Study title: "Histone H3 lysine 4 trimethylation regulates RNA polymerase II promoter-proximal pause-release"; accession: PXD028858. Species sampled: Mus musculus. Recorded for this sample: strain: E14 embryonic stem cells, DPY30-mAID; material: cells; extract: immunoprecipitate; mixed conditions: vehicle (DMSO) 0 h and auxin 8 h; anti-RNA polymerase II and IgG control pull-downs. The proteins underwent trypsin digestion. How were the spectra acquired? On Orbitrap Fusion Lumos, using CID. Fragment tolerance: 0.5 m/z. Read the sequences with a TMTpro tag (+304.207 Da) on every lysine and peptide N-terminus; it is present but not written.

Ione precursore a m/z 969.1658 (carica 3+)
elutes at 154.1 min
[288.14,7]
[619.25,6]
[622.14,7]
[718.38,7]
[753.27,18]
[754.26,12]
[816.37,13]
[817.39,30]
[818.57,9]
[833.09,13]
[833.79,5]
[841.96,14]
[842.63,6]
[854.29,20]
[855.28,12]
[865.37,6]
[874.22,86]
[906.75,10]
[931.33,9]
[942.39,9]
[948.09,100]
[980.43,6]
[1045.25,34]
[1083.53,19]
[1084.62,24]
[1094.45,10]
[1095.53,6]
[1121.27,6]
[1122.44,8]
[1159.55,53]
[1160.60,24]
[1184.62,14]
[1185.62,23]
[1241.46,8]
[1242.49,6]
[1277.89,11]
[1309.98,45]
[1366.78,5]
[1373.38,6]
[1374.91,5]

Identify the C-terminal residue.
Arginine [R].

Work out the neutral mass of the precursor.
2904.476 Da = 3 × (m/z − 1.00728).

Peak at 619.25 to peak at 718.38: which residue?
The interval measures 99.13 and matches valine (V), residue mass 99.07.

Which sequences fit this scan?
SVQVVNLDPAAEHFNYPVM[Oxidation]ADIR (confidence 0.99)

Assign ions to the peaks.
y15++ 874.22
b8 1159.55
b21++ 1309.98
b16++ or y18++ 1045.25
b5 or y7 817.39
b17-H2O++ 1084.62
b8 isotope 1160.60
y14-H2O++ 816.37
b13++ 833.09
b14++ 906.75
y9 1094.45
y16++ or b6 931.33
y10 1241.46
b4 718.38
y2 288.14
y8 980.43
y10 isotope 1242.49
y9 isotope 1095.53
b3 619.25

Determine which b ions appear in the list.
b3, b4, b8, b13, b14 and b21.

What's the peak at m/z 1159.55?
m/z 1159.55 is due to b8, that is, the first 8 residues (SVQVVNLD), charge 1+.

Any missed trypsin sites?
Zero missed sites.